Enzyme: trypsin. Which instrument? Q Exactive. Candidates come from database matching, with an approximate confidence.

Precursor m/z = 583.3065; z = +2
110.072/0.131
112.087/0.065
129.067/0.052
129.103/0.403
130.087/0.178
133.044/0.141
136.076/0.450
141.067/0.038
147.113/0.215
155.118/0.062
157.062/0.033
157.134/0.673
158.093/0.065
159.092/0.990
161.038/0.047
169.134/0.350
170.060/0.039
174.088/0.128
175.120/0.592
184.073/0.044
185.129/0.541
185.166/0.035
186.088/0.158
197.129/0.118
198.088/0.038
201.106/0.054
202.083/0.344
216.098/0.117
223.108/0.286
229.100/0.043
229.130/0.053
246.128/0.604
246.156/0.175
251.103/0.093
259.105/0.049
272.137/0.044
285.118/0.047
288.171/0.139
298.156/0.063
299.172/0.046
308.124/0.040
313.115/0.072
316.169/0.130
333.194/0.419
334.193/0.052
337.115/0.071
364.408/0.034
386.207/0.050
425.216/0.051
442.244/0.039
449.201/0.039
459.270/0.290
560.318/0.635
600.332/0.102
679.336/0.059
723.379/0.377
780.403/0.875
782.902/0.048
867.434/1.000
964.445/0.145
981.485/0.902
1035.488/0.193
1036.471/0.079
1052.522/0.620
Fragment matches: imm(R-NH3) = 112.09, imm(Y) = 136.08, a2 = 157.13, y1-NH3 = 158.09, internal NS-CO = 174.09, y1 = 175.12, internal NS-H2O = 184.07, b2 = 185.13, internal AN = 186.09, internal TN-H2O = 198.09, internal NS = 202.08, internal TN = 216.10, y2-NH3 = 229.13, y2 = 246.16, internal NSG = 259.11, b3 = 299.17, internal SGY = 308.12, b4 = 386.21, b5-H2O = 425.22, y4-NH3 = 442.24, y4 = 459.27, y5 = 560.32, y6 = 723.38, y7 = 780.40, y8 = 867.43, y9-NH3 = 964.45, y9 = 981.49, y10-NH3 = 1035.49, y10 = 1052.52
Peptide candidates:
* IANSGYTNVAR	99%
PTMs: none; Calculated mass: 1164.5887 Da; Mass error: +8.3 ppm; Backbone bonds with an ion: 9 of 10; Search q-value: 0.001; Protein match: Glutaconate CoA-transferase subunit A (HMPREF9195_01431, A0AA87NU66); Protein positions: 75-85; Residues the ladder does not order: N8-V9